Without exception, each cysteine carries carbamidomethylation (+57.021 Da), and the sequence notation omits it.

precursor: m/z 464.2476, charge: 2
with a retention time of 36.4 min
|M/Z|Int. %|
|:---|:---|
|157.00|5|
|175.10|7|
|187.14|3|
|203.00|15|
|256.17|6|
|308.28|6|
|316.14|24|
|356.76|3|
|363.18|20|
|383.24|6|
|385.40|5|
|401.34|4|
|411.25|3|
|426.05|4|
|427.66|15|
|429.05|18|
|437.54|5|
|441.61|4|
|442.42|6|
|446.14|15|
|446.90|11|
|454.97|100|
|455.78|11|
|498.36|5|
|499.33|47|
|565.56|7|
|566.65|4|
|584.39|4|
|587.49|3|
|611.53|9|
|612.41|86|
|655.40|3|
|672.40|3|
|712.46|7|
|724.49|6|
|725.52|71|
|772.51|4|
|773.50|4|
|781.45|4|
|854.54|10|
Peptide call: SDIINETK[+8.0142]
Match confidence: 99%
Calculated mass: 926.4800 Da | Share of listed intensity explained: 72% | Backbone bonds with an ion: 6 of 7 | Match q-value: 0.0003 | Protein match: Ribosome-recycling factor (frr, A6QGF9) | Taxon: Staphylococcus aureus | Neutral mass: 926.481 Da | Order not shown by the fragments: S1-D2
Identified fragments:
454.97  prec-H2O^2
612.41  y5
725.52  y6
499.33  y4
316.14  b3
363.18  y6^2
429.05  b4
203.00  b2
175.10  a2
256.17  y2
385.40  y3
773.50  b7
411.25  b4-H2O
655.40  b6-NH3
672.40  b6

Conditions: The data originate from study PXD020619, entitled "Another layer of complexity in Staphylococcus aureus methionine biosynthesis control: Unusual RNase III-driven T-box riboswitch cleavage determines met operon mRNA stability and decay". The sample originates from Staphylococcus aureus subsp. aureus str. Newman. The protease used was trypsin. These are CID spectra. Fragment tolerance: 0.5 m/z.